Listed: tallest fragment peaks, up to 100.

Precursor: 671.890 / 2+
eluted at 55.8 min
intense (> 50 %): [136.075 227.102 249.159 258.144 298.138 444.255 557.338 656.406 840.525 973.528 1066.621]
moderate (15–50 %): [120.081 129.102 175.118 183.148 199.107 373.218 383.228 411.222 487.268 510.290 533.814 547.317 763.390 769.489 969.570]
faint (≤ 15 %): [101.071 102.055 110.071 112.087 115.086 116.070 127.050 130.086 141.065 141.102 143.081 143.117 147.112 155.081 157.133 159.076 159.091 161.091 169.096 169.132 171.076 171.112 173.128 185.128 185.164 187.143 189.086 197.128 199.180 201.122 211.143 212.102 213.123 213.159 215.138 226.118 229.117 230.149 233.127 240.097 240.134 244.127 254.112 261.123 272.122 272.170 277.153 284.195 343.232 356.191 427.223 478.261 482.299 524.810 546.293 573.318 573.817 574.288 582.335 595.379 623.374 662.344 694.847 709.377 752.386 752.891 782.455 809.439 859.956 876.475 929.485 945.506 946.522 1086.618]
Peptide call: IYPEALVLAPTR (almost certain, 99%)
Elemental formula: C63H103N15O17
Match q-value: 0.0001
From protein: RNA helicase (PTTT1_LOCUS12444, A0A8J9X0P2)
Species: Phaeodactylum tricornutum
Peaks accounted for:
102.055 Imm-E
112.087 Imm-R-NH3
136.075 Imm-Y
141.102 internal-AP-CO
157.133 internal-AL-CO
169.096 internal-AP
171.112 internal-PT-CO
175.118 y1
185.128 internal-AL
185.164 internal-LV-CO
199.107 internal-PT
213.159 internal-LV
227.102 internal-PE
233.127 internal-YP-CO
249.159 a2
261.123 internal-YP
277.153 b2
284.195 internal-ALV
298.138 internal-PEA
373.218 y3
383.228 internal-LAPT
411.222 internal-PEAL
427.223 y4-NH3
444.255 y4
510.290 internal-PEALV
524.810 y10-H2O^2
533.814 y10^2
546.293 a5
557.338 y5
574.288 b5
623.374 internal-PEALVL
656.406 y6
769.489 y7
840.525 y8
969.570 y9
1066.621 y10

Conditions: Source species: Phaeodactylum tricornutum. Sample conditions: material: cells. Protein digestion was performed with trypsin. The instrument was Q Exactive Plus.